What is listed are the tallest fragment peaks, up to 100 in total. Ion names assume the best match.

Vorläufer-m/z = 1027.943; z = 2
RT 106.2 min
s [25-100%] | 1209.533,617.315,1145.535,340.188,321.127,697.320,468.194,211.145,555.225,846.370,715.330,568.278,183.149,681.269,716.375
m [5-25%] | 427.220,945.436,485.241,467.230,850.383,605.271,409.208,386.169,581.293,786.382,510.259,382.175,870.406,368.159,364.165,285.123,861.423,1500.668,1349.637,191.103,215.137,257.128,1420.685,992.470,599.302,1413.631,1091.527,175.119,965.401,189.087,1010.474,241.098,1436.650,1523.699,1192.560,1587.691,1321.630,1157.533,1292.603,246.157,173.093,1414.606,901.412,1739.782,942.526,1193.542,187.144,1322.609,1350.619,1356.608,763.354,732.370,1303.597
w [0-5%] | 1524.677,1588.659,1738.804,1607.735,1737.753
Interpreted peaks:
- 175.119: y1
- 246.157: y2
- 763.354: y7
- 850.383: y8
- 965.401: y9
- 1209.533: y11
- 605.271: y11++
- 1356.608: y12
- 1413.631: y13
- 1500.668: y14
- 1587.691: y15
- 321.127: b2
- 468.194: b3
- 555.225: b4
- 485.241: y4-NH3
- 599.302: y6-NH3
- 786.382: y8-CH4SO
- 901.412: y9-CH4SO
- 1145.535: y11-CH4SO
- 1292.603: y12-CH4SO
- 1436.650: y14-CH4SO
- 1523.699: y15-CH4SO
- 681.269: b6-H2O
- 364.165: internal FFS-H2O
- 382.175: internal FFS
Peptide candidates:
#1 [+42.0106]-MFFSSGFPFDSM[+15.9949]GGQQAR (99%)
Chemical formula: C91H127N23O28S2; Calculated mass: 2053.8662 Da; Matched intensity: 41%; Bond coverage: 11 of 17; Protein match: HSP40, subfamily A (PF3D7_1437900, Q8IL88); Taxon: Plasmodium falciparum; Neutral mass: 2053.871 Da; Order not fixed by the main ion series: M1-F2, P8-F9, M12-Q16

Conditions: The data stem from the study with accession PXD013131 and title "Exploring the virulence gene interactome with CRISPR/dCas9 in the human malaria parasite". Sample species: Plasmodium falciparum 3D7. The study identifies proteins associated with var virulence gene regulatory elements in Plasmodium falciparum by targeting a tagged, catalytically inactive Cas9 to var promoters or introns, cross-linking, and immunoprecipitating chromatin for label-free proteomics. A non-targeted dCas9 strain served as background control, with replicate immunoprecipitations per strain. Sample conditions: strain: 3D7. The enzyme used for digestion was trypsin. Measured on Q Exactive HF-X (HCD).